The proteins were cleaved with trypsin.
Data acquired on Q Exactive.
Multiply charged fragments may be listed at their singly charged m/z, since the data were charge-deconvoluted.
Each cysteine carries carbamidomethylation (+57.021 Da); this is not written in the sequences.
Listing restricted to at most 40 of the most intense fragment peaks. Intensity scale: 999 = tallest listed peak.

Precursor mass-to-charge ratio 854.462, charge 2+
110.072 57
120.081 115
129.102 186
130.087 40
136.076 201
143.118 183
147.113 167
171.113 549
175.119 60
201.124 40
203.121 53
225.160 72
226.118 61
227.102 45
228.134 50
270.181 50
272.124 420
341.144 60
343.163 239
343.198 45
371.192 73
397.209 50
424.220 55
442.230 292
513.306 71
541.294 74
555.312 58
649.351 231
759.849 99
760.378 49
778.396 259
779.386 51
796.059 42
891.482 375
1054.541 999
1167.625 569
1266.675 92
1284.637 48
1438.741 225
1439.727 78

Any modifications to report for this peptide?
Modifications to report: none.

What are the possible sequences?
VAVGDVIYIESSTGAVK (99%)

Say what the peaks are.
147.113 → y1 +K
649.351 → y7
778.396 → y8 +E
891.482 → y9 +I
1054.541 → y10 +Y
1167.625 → y11 +I
1438.741 → y14 +GDV
171.113 → b2 +VA
270.181 → b3 +V
442.230 → b5 +GD
541.294 → b6 +V
129.102 → y1-H2O
130.087 → y1-NH3
760.378 → y8-H2O
424.220 → b5-H2O
143.118 → a2
513.306 → a6
228.134 → internal-AVG
272.124 → internal-VGD
343.163 → internal-AVGD
371.192 → internal-VGDV
136.076 → immonium Y

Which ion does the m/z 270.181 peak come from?
m/z 270.181 corresponds to b3, i.e. the first 3 residues (VAV), charge 1+.

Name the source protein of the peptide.
RuvB-like helicase (Tb04.2L9.390, Q581V4), residues 188 to 204.

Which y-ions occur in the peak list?
y1, y7, y8, y9, y10, y11 and y14.